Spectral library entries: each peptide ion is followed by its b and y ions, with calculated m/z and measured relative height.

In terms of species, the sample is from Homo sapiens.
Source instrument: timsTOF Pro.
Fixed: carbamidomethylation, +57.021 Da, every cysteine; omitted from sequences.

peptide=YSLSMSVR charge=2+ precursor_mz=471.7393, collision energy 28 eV
361.219;0.63 [y3]
451.219;0.80 [b4]
492.260;0.84 [y4]
579.292;1.00 [y5]
692.376;0.97 [y6]
779.408;0.60 [y7]

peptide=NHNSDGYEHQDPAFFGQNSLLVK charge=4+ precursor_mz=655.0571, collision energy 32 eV
246.181;0.40 [y2]
252.109;0.26 [b2]
359.265;0.52 [y3]
366.152;0.21 [b3]
472.349;0.21 [y4]
503.290;0.40 [y9 2+]
527.702;0.38 [b9 2+]
559.381;0.34 [y5]
568.211;0.34 [b5]
576.824;0.44 [y10 2+]
591.732;0.30 [b10 2+]
625.232;0.21 [b6]
649.245;0.74 [b11 2+]
673.424;0.99 [y6]
697.771;0.58 [b12 2+]
733.290;0.59 [b13 2+]
788.296;0.29 [b7]
801.483;0.32 [y7]
806.824;0.64 [b14 2+]
850.941;0.28 [y15 2+]
858.504;1.00 [y8]
880.358;0.40 [b15 2+]
917.338;0.88 [b8]
972.898;0.26 [b17 2+]
1005.573;0.51 [y9]
1054.397;0.21 [b9]
1152.641;0.36 [y10]
1182.456;0.23 [b10]
1297.483;0.15 [b11]

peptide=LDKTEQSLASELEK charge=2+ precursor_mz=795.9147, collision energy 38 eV
389.239;0.87 [y3]
458.261;0.16 [b4]
518.282;1.00 [y4]
587.304;0.99 [b5]
605.314;0.60 [y5]
676.351;0.51 [y6]
715.362;0.48 [b6]
789.435;0.07 [y7]
802.394;0.43 [b7]
876.467;0.52 [y8]
986.515;0.14 [b9]
1004.526;0.36 [y9]
1133.568;0.54 [y10]
1315.674;0.31 [b12]

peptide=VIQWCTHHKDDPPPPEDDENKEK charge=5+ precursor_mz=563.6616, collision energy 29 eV
341.218;0.19 [b3]
404.250;0.42 [y3]
463.221;0.68 [b7 2+]
518.293;0.56 [y4]
552.246;0.75 [y9 2+]
600.773;1.00 [y10 2+]
647.336;0.31 [y5]
649.299;0.06 [y11 2+]
697.825;0.74 [y12 2+]
755.339;0.76 [y13 2+]
759.351;0.69 [b12 2+]
877.390;0.46 [y7]
1006.432;0.96 [y8]
1103.485;0.48 [y9]
1200.538;0.68 [y10]
1394.643;0.28 [y12]

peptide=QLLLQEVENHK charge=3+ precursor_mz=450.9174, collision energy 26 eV
284.172;0.44 [y2]
355.234;0.33 [b3]
398.215;1.00 [y3]
527.257;0.55 [y4]
626.326;0.15 [y5]
755.368;0.71 [y6]
883.427;0.32 [y7]
996.511;0.45 [y8]

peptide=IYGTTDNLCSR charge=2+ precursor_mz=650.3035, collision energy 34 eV
422.182;0.24 [y3]
535.266;0.29 [y4]
649.309;0.41 [y5]
651.298;0.31 [b6]
764.336;1.00 [y6]
765.341;0.55 [b7]
865.383;0.72 [y7]
878.425;0.29 [b8]
966.431;0.24 [y8]
1023.452;0.53 [y9]
1186.516;0.34 [y10]

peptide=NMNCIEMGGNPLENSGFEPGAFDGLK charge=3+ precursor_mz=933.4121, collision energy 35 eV
360.134;1.00 [b3]
402.716;0.78 [y8 2+]
467.237;0.47 [y9 2+]
520.164;0.31 [b4]
579.314;0.44 [y5]
633.248;0.61 [b5]
650.351;0.54 [y6]
669.820;0.45 [y13 2+]
707.372;0.45 [y7]
734.341;0.45 [y14 2+]
762.291;0.30 [b6]
804.425;0.36 [y8]
839.410;0.63 [y16 2+]
933.468;0.44 [y9]
1083.494;0.37 [y21 2+]
1121.417;0.21 [b10]
1137.557;0.23 [y11]
1338.632;0.31 [y13]
1460.597;0.47 [b13]
1467.675;0.28 [y14]

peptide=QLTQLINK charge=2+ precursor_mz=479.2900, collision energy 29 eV
261.156;0.58 [y2]
343.198;1.00 [b3]
487.324;0.29 [y4]
615.382;0.77 [y5]
716.430;0.43 [y6]
829.514;0.72 [y7]